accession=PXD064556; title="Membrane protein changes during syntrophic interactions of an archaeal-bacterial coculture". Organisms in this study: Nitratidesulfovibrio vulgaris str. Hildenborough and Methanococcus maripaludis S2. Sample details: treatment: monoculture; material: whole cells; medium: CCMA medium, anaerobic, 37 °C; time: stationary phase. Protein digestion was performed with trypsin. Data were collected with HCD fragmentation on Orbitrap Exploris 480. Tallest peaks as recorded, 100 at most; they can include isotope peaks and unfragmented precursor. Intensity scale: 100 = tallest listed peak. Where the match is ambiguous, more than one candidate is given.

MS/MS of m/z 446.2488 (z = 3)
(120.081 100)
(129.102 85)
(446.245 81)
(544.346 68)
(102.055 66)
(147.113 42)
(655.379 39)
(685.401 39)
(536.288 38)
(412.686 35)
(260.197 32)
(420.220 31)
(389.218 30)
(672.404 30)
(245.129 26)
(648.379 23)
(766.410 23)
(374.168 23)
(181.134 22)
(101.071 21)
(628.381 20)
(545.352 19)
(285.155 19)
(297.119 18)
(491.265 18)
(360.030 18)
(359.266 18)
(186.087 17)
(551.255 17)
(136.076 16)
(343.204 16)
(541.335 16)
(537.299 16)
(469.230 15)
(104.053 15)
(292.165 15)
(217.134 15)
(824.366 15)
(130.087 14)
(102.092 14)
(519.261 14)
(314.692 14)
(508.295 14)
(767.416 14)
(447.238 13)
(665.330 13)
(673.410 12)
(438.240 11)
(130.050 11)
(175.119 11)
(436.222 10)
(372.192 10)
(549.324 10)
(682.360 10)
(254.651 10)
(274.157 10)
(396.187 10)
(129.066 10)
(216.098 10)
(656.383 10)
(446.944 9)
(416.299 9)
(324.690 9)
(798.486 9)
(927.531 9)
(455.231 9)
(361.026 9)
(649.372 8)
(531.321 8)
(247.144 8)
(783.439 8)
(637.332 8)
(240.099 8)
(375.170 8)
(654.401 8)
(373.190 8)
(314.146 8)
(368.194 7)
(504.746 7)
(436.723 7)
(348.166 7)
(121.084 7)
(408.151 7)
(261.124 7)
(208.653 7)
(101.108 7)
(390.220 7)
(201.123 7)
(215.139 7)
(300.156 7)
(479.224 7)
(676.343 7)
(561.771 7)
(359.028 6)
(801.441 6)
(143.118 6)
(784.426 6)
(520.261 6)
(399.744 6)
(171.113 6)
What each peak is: 147.113: y1 +K, 260.197: y2 +L, 359.266: y3 +V, 544.346: y5 +GQ, 672.404: y6 +Q, 801.441: y7 +E, 292.165: b2 +KY, 389.218: b3 +P, 536.288: b4 +F, 665.330: b5 +E, 129.102: y1-H2O, 130.087: y1-NH3, 655.379: y6-NH3, 783.439: y7-H2O, 784.426: y7-NH3, 274.157: b2-H2O, 372.192: b3-NH3, 519.261: b4-NH3, 101.108: a1, 508.295: a4, 637.332: a5, 446.245: p³⁺, 285.155: int. GQV, 314.146: int. QGQ, 374.168: int. PFE, 101.071: Imm-Q, 102.055: Imm-E, 120.081: Imm-F, 136.076: Imm-Y, 121.084: Imm-F 13C, 375.170: int. PFE 13C, 390.220: b3 13C, 520.261: b4-NH3 13C, 545.352: y5 13C, 656.383: y6-NH3 13C, 673.410: y6 13C
Putative IDs: {"KYPFEQGQVLK": 0.99}
Mods: none | Chemical formula: C63H97N15O17 | Backbone bonds with an ion: 8 of 10 | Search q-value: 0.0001 | Protein: Phosphoribosylaminoimidazole-succinocarboxamide synthase (purC, Q6LZT3) | Position in protein: 113-123
Likely co-fragmented peptide: KLGIEIGPDLKR/3 at m/z 446.94, with 175.119: y1, 416.299: y3, 531.321: y4, 541.335: b5, 628.381: y5, 685.401: y6, 798.486: y7, 927.531: y8